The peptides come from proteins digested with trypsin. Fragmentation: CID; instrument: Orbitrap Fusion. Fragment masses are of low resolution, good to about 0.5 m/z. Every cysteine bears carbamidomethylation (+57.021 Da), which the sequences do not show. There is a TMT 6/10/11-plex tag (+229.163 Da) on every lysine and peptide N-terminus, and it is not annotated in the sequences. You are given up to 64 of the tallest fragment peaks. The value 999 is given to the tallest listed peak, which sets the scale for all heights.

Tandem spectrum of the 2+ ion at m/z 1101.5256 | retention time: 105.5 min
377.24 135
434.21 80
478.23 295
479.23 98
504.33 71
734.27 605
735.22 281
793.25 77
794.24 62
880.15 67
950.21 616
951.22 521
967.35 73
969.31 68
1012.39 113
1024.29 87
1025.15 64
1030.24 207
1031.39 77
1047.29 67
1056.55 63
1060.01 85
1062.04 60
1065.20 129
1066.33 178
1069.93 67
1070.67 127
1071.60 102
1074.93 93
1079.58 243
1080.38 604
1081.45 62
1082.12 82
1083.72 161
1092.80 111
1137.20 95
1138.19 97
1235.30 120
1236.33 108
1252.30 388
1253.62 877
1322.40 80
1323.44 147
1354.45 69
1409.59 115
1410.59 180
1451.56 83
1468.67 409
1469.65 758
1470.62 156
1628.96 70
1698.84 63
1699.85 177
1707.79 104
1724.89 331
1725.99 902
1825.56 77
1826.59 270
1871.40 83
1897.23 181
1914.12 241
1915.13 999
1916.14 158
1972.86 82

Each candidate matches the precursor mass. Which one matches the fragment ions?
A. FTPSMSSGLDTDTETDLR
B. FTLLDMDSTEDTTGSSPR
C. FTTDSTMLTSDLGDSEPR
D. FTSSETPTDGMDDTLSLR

Answer: A

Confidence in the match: near certain, 99%
Peak assignments: {"504.33": "y4", "734.27": "y6", "950.21": "y8", "1065.20": "y9", "1235.30": "y11", "1322.40": "y12", "1409.59": "y13", "1724.89": "y16", "1825.56": "y17", "377.24": "b1", "478.23": "b2", "793.25": "b5", "967.35": "b7", "1024.29": "b8", "1252.30": "b10", "1468.67": "b12", "1698.84": "b14", "1047.29": "y9-H2O", "1707.79": "y16-NH3", "1092.80": "precursor-H2O 2+", "479.23": "b2 iso1", "735.22": "y6 iso1", "1025.15": "b8 iso1", "1236.33": "y11 iso1"}